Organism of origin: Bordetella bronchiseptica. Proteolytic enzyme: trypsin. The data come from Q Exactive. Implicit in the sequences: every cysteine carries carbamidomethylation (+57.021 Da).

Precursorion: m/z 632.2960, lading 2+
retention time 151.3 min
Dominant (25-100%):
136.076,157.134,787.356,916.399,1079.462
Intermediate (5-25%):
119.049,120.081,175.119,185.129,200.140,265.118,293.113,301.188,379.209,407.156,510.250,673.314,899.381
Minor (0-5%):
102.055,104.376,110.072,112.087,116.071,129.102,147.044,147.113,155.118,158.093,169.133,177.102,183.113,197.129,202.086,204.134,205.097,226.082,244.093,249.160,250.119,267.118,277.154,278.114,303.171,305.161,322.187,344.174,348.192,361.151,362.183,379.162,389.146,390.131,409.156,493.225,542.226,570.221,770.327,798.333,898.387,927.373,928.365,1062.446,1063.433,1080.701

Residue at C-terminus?
Arginine, i.e. R.

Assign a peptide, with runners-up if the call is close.
AIYENYMGFR - 99%

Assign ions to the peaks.
175.119 = y1 | 322.187 = y2 | 379.209 = y3 | 510.250 = y4 | 673.314 = y5 | 787.356 = y6 | 916.399 = y7 | 1079.462 = y8 | 185.129 = b2 | 348.192 = b3 | 158.093 = y1-NH3 | 305.161 = y2-NH3 | 362.183 = y3-NH3 | 493.225 = y4-NH3 | 770.327 = y6-NH3 | 898.387 = y7-H2O | 899.381 = y7-NH3 | 157.134 = a2 | 177.102 = GF-CO internal | 205.097 = GF internal | 226.082 = EN-H2O internal | 244.093 = EN internal | 249.160 = IY-CO internal | 250.119 = NY-CO internal | 265.118 = YE-CO internal | 277.154 = IY internal | 278.114 = NY internal | 293.113 = YE internal | 389.146 = YEN-H2O internal | 407.156 = YEN internal | 409.156 = NYM internal | 570.221 = YENY internal | 102.055 = immonium E | 112.087 = immonium R-NH3 | 120.081 = immonium F | 136.076 = immonium Y

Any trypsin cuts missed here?
Count: 0.

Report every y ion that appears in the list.
y1, y2, y3, y4, y5, y6, y7 and y8.

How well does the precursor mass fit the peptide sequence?
theoretical_mz=632.2950; error=+1.6 ppm.